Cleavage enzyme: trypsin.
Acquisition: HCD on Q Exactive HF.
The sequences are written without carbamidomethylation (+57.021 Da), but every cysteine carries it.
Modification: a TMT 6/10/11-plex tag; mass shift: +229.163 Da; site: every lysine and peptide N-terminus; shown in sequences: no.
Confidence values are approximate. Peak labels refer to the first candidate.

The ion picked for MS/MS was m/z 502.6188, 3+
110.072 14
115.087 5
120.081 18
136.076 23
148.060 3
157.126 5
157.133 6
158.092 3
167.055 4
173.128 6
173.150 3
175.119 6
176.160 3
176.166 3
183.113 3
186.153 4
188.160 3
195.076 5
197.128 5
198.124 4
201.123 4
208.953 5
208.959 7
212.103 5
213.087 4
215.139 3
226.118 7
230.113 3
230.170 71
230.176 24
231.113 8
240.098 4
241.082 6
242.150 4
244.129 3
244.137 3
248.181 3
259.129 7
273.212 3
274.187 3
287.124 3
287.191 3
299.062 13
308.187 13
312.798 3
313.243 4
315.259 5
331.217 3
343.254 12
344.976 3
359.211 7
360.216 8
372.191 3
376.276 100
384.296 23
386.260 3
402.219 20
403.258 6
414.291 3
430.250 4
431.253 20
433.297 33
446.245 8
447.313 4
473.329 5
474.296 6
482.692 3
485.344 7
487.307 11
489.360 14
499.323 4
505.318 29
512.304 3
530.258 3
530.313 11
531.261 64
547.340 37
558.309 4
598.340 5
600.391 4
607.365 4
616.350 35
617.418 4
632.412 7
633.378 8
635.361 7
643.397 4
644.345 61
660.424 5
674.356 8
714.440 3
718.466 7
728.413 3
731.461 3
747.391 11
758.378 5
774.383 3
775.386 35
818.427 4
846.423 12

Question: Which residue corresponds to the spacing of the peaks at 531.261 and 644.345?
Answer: The gap equals 113.084 and corresponds to leucine or isoleucine (L/I), which has a residue mass of 113.084.

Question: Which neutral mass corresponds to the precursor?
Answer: First m/z − 1.00728, then × 3: 1504.835 Da.

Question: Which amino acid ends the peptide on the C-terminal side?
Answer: It is lysine (K).

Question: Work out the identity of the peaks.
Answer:
mz,ion
376.276,y1 +K
433.297,y2 +G
547.340,y3 +N
660.424,y4 +I
731.461,y5 +A
287.191,b1 +G
402.219,b2 +D
531.261,b3 +E
644.345,b4 +I
775.386,b5 +M
846.423,b6 +A
530.313,y3-NH3
643.397,y4-NH3
714.440,y5-NH3
616.350,a4
747.391,a5
818.427,a6
230.170,tag ion

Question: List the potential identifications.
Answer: GDEIMAINGK
Match confidence: 0.99
Other contenders: none

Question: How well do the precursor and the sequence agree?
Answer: The m/z calculates to 502.6181, so the error is +1.4 ppm.

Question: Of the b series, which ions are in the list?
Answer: b1, b2, b3, b4, b5 and b6.